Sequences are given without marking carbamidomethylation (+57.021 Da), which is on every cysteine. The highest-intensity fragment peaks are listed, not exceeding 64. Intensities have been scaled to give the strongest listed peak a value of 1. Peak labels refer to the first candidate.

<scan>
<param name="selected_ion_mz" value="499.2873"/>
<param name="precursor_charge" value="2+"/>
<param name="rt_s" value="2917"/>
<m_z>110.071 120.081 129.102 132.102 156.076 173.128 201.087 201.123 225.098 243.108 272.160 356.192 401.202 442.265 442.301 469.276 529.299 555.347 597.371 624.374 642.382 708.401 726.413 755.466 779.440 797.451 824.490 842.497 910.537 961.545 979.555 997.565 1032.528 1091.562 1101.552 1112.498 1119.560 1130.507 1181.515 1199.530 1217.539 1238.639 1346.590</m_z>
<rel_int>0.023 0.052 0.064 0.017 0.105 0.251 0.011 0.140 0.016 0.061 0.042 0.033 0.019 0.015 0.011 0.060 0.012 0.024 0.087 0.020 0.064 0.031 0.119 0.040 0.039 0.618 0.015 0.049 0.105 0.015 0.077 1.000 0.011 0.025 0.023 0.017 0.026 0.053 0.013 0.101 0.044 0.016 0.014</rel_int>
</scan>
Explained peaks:
imm H 110.071
y1 156.076
a2 173.128
AE internal 201.087
b2 201.123
y2-H2O 225.098
y2 243.108
b3 272.160
y3 356.192
b4 401.202
LAEK internal 442.265
KLLS internal 442.301
y4 469.276
b5 529.299
y5 597.371
b6-H2O 624.374
b6 642.382
y6-H2O 708.401
y6 726.413
b7 755.466
y7-H2O 779.440
y7 797.451
b8-H2O 824.490
b8 842.497
y8 910.537
p 997.565
Candidates, best first:
  SLAEKLLSH, near certain, 99%
Modified residues: none
Monoisotopic mass: 996.5604 Da
Mass error: -0.3 ppm
Bonds covered: 8 of 8
Observed mass: 996.560 Da
Residues whose order the peaks leave open: none

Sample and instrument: Sample organism: Homo sapiens. The peptides under study were measured in the absence of a protease digestion step. What were the spectra measured on? Orbitrap Fusion Lumos.